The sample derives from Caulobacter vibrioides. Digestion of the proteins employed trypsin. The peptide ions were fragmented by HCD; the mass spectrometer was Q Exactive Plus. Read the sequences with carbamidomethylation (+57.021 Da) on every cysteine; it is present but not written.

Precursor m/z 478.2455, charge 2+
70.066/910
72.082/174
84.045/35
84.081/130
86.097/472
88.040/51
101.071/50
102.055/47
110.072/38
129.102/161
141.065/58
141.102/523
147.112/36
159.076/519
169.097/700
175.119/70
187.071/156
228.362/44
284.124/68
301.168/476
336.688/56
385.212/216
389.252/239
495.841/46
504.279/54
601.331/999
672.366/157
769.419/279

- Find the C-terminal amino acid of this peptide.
  Arginine [R].

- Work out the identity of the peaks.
  P immonium at 70.07, L/I immonium at 86.10, a1 at 88.04, internal AP-CO at 141.10, a2 at 159.08, internal AP at 169.10, y1 at 175.12, b2 at 187.07, b3 at 284.12, y5++ at 301.17, y6++ at 336.69, y7++ at 385.21, y3 at 389.25, y4 at 504.28, y5 at 601.33, y6 at 672.37, y7 at 769.42

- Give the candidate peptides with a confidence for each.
  1. DAPAPDLTR | 99%